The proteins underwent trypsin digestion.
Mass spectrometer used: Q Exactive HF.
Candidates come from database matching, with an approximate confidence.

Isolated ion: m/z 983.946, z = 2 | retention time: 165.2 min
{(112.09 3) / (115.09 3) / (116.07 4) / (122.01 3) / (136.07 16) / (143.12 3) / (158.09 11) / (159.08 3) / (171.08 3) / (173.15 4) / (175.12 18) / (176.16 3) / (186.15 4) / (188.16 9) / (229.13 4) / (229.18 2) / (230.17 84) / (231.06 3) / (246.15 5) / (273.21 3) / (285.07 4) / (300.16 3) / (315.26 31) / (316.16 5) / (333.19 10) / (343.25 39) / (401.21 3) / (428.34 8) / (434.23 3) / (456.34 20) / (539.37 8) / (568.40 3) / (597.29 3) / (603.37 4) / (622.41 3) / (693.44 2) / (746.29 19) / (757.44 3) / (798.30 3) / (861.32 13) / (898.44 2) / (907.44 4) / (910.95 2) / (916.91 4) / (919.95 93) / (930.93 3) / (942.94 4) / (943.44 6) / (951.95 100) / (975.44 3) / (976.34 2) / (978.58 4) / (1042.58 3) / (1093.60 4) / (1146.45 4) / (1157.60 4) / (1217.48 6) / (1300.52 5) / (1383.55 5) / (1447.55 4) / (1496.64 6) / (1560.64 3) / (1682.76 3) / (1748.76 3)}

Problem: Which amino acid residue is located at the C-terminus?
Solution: The residue is arginine (R).

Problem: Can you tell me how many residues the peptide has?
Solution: It has 15 residues.

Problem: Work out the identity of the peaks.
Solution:
m/z 951.95: precursor-64^2+
m/z 230.17: whole tag
m/z 343.25: b1
m/z 315.26: a1
m/z 456.34: b2
m/z 746.29: y6
m/z 175.12: y1
m/z 136.07: imm. Y
m/z 861.32: y7
m/z 158.09: y1-17
m/z 333.19: y3
m/z 428.34: a2
m/z 539.37: b3-64
m/z 1217.48: y11
m/z 316.16: y3-17
m/z 246.15: y2
m/z 1300.52: y12-64
m/z 1146.45: y10
m/z 1157.60: b9-64
m/z 229.13: y2-17
m/z 603.37: b3
m/z 1447.55: y13-64
m/z 1560.64: y14-64
m/z 1042.58: b8-64
m/z 434.23: y4
m/z 112.09: imm. R-17
m/z 597.29: y5
m/z 975.44: precursor-17^2+
m/z 757.44: b5-64
m/z 976.34: y8

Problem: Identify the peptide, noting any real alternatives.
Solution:
* [TMT6plex]-LLM[Oxidation]M[Oxidation]AGIDDC[Methylthio]YTSAR (99%)